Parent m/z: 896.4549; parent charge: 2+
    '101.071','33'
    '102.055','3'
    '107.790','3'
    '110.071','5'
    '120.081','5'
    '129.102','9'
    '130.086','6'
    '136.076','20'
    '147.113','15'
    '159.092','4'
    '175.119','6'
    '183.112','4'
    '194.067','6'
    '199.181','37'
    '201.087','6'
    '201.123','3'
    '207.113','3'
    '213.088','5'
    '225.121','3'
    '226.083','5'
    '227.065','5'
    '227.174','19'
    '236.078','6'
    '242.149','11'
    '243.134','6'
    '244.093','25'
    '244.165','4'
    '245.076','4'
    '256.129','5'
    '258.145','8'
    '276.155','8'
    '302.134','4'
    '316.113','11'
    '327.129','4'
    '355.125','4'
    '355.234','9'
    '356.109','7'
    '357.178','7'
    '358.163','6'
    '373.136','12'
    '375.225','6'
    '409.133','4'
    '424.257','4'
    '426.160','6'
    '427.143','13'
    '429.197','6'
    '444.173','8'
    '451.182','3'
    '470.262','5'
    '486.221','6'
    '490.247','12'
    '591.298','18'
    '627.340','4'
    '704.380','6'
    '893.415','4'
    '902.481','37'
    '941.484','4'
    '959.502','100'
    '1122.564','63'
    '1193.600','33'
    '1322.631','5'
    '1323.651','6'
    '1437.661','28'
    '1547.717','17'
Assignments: {"147.113": "y1", "276.155": "y2", "375.225": "y3", "490.247": "y4", "591.298": "y5", "704.380": "y6", "902.481": "y8", "959.502": "y9", "1122.564": "y10", "1193.600": "y11", "1322.631": "y12", "1437.661": "y13", "227.174": "b2", "355.234": "b3", "470.262": "b4", "129.102": "y1-H2O", "130.086": "y1-NH3", "258.145": "y2-H2O", "941.484": "y9-H2O", "1547.717": "y14-H2O", "199.181": "a2", "201.087": "int EA", "227.065": "int DE-H2O", "242.149": "int LQ", "244.093": "int QD", "245.076": "int DE", "256.129": "int GPT", "316.113": "int DEA", "355.125": "int QDE-H2O", "357.178": "int LQD", "373.136": "int QDE", "444.173": "int QDEA", "486.221": "int LQDE", "101.071": "Imm-Q", "102.055": "Imm-E", "136.076": "Imm-Y"}
Candidate sequences:
  LLQDEAYGPTLTDVEK, firm
Mods: none
Mass error: +0.8 ppm
Explained intensity: 81%
Bond coverage: 13 of 15
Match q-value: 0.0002
Taxon: Danio rerio
Observed mass: 1790.895 Da
Stretches of unproven order: P9-T10

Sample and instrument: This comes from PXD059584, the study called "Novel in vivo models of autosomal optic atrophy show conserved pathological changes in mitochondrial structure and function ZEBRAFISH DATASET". The sample comes from Danio rerio. Experimental condition: material: larval heads. Proteins were proteolysed with trypsin. Run on Q Exactive. The software merged each recognised isotope cluster into one peak at charge 1.